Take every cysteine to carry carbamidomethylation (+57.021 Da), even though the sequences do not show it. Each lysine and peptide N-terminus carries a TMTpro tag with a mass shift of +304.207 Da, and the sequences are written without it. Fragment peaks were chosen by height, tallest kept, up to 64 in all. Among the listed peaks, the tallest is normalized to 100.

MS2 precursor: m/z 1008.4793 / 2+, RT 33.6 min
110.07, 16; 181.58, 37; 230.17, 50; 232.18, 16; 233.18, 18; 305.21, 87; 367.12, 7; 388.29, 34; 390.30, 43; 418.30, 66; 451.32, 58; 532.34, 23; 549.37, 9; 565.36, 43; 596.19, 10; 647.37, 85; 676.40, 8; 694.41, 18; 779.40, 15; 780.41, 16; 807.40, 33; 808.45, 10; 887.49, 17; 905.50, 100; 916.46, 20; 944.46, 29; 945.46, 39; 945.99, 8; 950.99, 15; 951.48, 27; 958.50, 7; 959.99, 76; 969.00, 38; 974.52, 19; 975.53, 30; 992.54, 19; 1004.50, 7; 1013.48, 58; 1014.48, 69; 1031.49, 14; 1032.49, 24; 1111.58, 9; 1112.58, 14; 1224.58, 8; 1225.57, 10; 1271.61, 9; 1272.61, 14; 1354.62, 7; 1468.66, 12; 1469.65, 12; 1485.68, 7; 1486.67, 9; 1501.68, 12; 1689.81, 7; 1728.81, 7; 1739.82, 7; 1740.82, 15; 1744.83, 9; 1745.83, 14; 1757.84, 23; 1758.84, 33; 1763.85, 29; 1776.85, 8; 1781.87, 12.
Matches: {"INDCHS[+79.9663]PNENK": 0.99}
PTMs: phosphorylation on S6
Formula: C68[13C]14H133N20[15N]4O30PS
Theoretical neutral mass: 2014.9429 Da
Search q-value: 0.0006
Protein's organism: Plasmodium falciparum
Precursor neutral mass: 2014.944 Da
Assignments: 110.07 [imm H]; 305.21 [intact tag]; 390.30 [a1]; 418.30 [b1]; 451.32 [y1]; 532.34 [b2]; 565.36 [y2]; 647.37 [b3]; 676.40 [y3-H2O]; 694.41 [y3]; 779.40 [a4]; 807.40 [b4]; 808.45 [y4]; 887.49 [y5-H2O]; 905.50 [y5]; 916.46 [a5]; 944.46 [b5]; 974.52 [y6-H3PO4]; 1013.48 [b6-H3PO4]; 1014.48 [b6-H3PO4 M+1]; 1111.58 [y7-H3PO4]; 1224.58 [b8-H3PO4]; 1225.57 [b8-H3PO4 M+1]; 1271.61 [y8-H3PO4]

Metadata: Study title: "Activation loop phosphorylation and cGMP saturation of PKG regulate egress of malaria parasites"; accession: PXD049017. The sample was taken from Plasmodium falciparum 3D7. The study examines how stimulation loop phosphorylation (T695) and cGMP binding regulate the Plasmodium falciparum cGMP-dependent protein kinase PKG during egress. Schizonts from a PKG-GFP control line and rapamycin-treated T695A and T695E mutant lines were synchronised with compound 2, released for 15 minutes, and profiled by TMTpro 18-plex phosphoproteomics. All conditions are mixed in each run. The digesting enzyme was trypsin. Which instrument and fragmentation? Orbitrap Eclipse and HCD.